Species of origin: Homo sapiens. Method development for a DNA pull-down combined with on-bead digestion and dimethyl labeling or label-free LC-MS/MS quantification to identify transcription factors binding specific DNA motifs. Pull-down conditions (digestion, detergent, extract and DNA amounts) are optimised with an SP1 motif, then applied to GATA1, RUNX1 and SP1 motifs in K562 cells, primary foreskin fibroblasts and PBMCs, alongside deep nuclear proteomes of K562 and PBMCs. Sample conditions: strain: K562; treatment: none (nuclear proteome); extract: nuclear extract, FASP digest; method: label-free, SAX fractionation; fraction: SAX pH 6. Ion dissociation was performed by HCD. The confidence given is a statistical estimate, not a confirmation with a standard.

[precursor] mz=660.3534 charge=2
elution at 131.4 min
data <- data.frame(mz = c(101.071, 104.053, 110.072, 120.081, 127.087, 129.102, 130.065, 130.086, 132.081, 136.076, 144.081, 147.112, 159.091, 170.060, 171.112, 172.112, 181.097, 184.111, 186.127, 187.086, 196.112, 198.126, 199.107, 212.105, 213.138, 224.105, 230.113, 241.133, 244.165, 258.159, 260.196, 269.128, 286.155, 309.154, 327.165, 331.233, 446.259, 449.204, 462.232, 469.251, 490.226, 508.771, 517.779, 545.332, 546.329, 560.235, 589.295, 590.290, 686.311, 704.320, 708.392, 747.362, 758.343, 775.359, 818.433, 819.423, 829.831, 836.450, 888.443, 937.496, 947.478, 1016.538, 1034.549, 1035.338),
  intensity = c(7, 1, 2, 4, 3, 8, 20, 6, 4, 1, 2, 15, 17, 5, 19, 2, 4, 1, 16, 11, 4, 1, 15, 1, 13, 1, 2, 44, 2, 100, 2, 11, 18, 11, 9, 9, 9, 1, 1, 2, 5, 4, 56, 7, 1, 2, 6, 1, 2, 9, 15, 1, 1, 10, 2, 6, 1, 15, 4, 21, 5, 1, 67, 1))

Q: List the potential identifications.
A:
1. WVPTQYVDAIK: almost certain, 99%

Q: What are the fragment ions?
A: 147.112 -> y1 | 260.196 -> y2 | 331.233 -> y3 | 446.259 -> y4 | 545.332 -> y5 | 708.392 -> y6 | 836.450 -> y7 | 937.496 -> y8 | 469.251 -> y8^2 | 1034.549 -> y9 | 517.779 -> y9^2 | 286.155 -> b2 | 129.102 -> y1-18 | 130.086 -> y1-17 | 818.433 -> y7-18 | 819.423 -> y7-17 | 1016.538 -> y9-18 | 508.771 -> y9-18^2 | 758.343 -> b6-17 | 258.159 -> a2 | 171.112 -> internal PT-28 | 181.097 -> internal PT-18 | 199.107 -> internal PT | 212.105 -> internal TQ-18 | 230.113 -> internal TQ | 309.154 -> internal PTQ-18 | 327.165 -> internal PTQ | 449.204 -> internal YVDA | 490.226 -> internal PTQY | 589.295 -> internal PTQYV | 704.320 -> internal PTQYVD | 101.071 -> immonium Q | 136.076 -> immonium Y | 159.091 -> immonium W

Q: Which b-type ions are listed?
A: b2.

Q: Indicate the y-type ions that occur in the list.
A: y1, y2, y3, y4, y5, y6, y7, y8 and y9.